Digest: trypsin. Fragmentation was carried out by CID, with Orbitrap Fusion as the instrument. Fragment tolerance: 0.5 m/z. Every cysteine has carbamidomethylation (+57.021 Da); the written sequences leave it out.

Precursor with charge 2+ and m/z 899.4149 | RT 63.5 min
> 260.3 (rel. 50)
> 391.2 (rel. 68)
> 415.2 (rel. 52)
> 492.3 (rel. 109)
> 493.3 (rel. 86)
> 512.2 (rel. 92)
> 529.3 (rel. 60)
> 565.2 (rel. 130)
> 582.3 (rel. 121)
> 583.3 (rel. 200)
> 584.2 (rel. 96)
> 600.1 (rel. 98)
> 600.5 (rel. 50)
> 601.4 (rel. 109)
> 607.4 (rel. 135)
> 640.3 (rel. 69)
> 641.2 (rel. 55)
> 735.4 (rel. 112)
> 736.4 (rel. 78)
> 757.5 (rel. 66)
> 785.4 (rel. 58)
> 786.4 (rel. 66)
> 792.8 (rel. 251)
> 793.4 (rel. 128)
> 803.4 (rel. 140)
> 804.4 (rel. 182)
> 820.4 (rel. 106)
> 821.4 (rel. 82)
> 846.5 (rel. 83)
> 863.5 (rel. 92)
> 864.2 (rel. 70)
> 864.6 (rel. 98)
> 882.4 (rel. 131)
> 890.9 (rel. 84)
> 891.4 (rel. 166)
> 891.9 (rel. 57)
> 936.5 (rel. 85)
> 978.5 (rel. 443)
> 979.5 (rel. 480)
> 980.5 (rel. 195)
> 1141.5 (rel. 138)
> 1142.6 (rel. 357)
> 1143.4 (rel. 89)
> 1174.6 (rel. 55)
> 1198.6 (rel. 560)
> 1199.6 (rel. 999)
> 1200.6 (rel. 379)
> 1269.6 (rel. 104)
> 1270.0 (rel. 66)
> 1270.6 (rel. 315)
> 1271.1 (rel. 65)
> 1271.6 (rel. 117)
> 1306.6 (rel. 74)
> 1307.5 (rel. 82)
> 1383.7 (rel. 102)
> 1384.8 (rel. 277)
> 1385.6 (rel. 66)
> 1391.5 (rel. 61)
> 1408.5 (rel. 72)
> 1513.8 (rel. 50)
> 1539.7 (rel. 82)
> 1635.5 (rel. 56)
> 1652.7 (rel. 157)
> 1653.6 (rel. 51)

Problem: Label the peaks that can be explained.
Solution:
ion	m/z
y2+ +IK	260.3
y3+ +M	391.2
y4+ +T	492.3
y5+ +D	607.4
y6+ +Q	735.4
y7+ +Q	863.5
y8+ +D	978.5
y9+ +Y	1141.5
y10+ +G	1198.6
y11+ +A	1269.6
y12+ +N	1383.7
b4+	415.2
b5+ +N	529.3
b6+ +A	600.5
b8+ +GY	820.4
b12+	1306.6
y7-NH3+	846.5
b5-NH3+	512.2
b6-H2O+	582.3
b6-NH3+	583.3
b7-NH3+	640.3
b8-NH3+	803.4
b11-NH3+	1174.6
b6-NH3+ isotope	584.2

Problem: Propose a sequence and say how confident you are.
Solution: TLAENAGYDQQDTMIK
Certainty: 99%

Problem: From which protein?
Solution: T-complex protein 1 subunit zeta (AB1Y20_017140, A0AB34I864), residues 452 to 467.

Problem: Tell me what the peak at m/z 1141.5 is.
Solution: It is y9+ at m/z 1141.5: the last 9 residues (YDQQDTMIK), charge 1+.

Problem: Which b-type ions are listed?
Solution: b4, b5, b6, b8 and b12.